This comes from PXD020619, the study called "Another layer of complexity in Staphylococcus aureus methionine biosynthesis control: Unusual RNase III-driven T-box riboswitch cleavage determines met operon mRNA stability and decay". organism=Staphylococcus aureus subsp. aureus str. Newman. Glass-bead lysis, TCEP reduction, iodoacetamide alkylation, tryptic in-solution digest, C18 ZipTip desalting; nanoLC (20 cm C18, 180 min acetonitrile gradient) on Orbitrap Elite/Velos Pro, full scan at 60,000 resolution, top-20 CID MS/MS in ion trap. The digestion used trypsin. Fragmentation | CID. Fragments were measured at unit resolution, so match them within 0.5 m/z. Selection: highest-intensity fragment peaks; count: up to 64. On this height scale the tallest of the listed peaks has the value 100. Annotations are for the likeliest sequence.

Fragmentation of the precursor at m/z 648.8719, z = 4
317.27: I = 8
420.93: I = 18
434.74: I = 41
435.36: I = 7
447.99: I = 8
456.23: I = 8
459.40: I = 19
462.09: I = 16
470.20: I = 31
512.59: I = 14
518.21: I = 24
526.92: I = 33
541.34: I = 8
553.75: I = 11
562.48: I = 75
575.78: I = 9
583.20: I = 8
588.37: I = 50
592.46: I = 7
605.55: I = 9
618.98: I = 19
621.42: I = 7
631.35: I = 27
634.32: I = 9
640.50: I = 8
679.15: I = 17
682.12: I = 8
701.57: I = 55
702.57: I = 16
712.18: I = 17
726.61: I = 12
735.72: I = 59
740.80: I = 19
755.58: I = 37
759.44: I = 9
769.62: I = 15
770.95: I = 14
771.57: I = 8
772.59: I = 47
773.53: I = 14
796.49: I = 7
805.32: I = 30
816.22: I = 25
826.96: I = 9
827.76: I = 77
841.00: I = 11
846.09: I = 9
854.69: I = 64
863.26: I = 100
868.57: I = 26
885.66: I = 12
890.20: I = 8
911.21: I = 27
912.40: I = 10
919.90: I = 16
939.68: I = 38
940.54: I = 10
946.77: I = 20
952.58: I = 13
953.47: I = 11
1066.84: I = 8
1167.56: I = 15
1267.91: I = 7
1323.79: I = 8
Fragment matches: 317.27 y3 +GIK, 459.40 y5 +AA, 588.37 y6 +E, 701.57 y7 +L, 772.59 y8 +A, 885.66 y9 +L, 679.15 y13++, 735.72 y14++ +I, 770.95 y15++ +A, 827.76 y16++ +L, 863.26 y17++ +A, 919.90 y18++ +I, 755.58 b6, 868.57 b7 +I, 434.74 b7++, 939.68 b8 +A, 470.20 b8++, 526.92 b9++ +L, 562.48 b10++ +A, 618.98 b11++ +I, 740.80 b13++ +NE, 805.32 b14++ +E, 854.69 b15++ +V, 946.77 b17++ +LA, 1167.56 b22++, 726.61 y14-H2O++, 702.57 y7 iso1, 773.53 y8 iso1, 940.54 b8 iso1
ID: [Carbamidomethyl]-KVVQDQIALAINEEVLALEAAGIK, probability 45%; or K[Carbamidomethyl]VVQDQIALAINEEVLALEAAGIK, probability 5%
The doubt is over which residue is modified.
Neutral mass: 2591.458 Da